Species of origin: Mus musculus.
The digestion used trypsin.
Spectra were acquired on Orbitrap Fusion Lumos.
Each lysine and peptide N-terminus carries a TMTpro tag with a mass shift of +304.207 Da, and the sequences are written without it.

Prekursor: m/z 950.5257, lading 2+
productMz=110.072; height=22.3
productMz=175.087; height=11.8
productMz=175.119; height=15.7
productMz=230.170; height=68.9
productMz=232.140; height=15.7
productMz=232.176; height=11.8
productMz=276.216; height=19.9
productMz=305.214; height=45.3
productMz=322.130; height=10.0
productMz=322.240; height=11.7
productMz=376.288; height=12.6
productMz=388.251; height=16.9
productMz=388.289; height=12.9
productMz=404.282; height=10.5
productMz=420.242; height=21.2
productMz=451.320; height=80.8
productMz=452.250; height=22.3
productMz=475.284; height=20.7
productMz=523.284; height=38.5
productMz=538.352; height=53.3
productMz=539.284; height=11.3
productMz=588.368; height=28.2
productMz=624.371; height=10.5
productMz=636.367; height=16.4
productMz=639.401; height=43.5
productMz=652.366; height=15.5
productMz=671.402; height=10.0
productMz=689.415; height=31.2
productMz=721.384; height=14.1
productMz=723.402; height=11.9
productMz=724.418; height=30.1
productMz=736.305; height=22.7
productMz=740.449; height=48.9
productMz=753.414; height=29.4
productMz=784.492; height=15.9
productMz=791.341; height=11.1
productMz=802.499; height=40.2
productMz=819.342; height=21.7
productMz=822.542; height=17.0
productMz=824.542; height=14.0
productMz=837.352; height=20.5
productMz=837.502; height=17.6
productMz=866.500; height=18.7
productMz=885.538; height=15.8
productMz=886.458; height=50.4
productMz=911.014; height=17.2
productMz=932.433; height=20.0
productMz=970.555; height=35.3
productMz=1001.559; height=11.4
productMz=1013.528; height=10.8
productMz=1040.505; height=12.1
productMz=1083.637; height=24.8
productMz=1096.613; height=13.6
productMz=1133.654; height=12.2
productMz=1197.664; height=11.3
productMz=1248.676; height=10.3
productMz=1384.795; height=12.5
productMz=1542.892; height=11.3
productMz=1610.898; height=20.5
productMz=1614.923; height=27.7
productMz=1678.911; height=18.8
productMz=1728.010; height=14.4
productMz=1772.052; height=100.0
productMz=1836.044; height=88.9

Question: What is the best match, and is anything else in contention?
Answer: M[Oxidation]SLTLM[Oxidation]FTTSK (confident)

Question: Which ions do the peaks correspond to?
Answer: 451.32 -> y1, 538.35 -> y2, 639.40 -> y3, 740.45 -> y4, 1248.68 -> y8, 452.25 -> b1, 539.28 -> b2, 652.37 -> b3, 753.41 -> b4, 866.50 -> b5, 1013.53 -> b6, 970.56 -> y6-64, 1083.64 -> y7-64, 1384.80 -> y10-64, 475.28 -> b2-64, 588.37 -> b3-64, 689.42 -> b4-64, 802.50 -> b5-64, 624.37 -> a3, 305.21 -> whole tag

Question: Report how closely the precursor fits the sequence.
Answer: Theoretical m/z 950.5244; mass error +1.4 ppm.